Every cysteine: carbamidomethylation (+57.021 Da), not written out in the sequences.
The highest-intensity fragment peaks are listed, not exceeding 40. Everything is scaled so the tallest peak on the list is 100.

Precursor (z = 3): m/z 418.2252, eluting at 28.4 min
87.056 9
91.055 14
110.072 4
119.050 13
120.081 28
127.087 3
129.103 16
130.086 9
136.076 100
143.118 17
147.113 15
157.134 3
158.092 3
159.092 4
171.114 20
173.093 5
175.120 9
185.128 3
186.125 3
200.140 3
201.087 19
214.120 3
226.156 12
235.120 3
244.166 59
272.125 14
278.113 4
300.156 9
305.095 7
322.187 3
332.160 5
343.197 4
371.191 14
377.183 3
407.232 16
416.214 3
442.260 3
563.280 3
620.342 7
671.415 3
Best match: VAEAVYNVYPK
Assignment confidence: 99%
PTMs: none
Chemical formula: C59H89N13O17
Theoretical neutral mass: 1251.6499 Da
Matched intensity: 76%
Bond coverage: 7 of 10
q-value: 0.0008
Organism: Sordaria macrospora
Order not fixed by the main ion series: V1-A2, V5-Y6, N7-V8
Peak labels: Imm-N at 87.056, y(1)-H2O at 129.103, y(1)-NH3 at 130.086, Imm-Y at 136.076, a(2) at 143.118, y(1) at 147.113, b(2) at 171.114, int(AE-CO) at 173.093, int(NV-CO) at 186.125, int(AE) at 201.087, int(NV) at 214.120, y(2)-H2O at 226.156, y(2) at 244.166, int(AEA) at 272.125, int(YN) at 278.113, b(3) at 300.156, a(4) at 343.197, b(4) at 371.191, int(VYN) at 377.183, y(3) at 407.232, y(5) at 620.342

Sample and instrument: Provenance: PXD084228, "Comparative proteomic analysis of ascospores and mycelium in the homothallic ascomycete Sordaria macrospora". The biological source of the sample is Sordaria macrospora. Experimental condition: genotype: wild type; medium: SWG medium. Protease: trypsin. Measured on Q Exactive HF (HCD).